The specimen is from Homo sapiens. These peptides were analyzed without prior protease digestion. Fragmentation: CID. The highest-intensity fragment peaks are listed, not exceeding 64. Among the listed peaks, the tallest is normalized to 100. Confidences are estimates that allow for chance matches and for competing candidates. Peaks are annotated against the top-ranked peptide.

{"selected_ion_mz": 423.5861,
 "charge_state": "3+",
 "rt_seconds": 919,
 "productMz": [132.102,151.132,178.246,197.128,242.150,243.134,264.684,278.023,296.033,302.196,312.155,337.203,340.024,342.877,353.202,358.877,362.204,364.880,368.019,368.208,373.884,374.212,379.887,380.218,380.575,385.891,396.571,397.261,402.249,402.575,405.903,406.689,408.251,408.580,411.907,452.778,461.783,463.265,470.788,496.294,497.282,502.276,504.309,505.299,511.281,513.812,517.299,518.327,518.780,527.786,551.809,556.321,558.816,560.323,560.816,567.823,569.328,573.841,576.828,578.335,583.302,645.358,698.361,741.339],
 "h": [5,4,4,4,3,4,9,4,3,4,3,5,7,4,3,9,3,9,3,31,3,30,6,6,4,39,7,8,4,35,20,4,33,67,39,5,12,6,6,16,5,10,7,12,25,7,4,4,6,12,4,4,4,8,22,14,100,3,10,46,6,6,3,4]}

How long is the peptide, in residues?
It contains 11 residues.

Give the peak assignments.
y1 +L at 132.102, b2 +VP at 197.128, b7 2+ at 397.261, b8 2+ +E at 461.783, b9 2+ +S at 505.299, b10 2+ +Q at 569.328, y2-H2O at 242.150, y2-NH3 at 243.134, y10-NH3 2+ at 576.828, b8-H2O 2+ at 452.778, b9-H2O 2+ at 496.294, b10-H2O 2+ at 560.323, b10-NH3 2+ at 560.816

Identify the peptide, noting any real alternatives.
VPRGVRKESQL (confidence 0.99)

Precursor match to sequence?
Error in ppm: +0.3 (calculated m/z 423.5860).

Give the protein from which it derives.
T-cell activation Rho GTPase-activating protein (TAGAP, Q8N103), residues 539 to 549.

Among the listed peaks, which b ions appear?
b2, b7, b8, b9 and b10.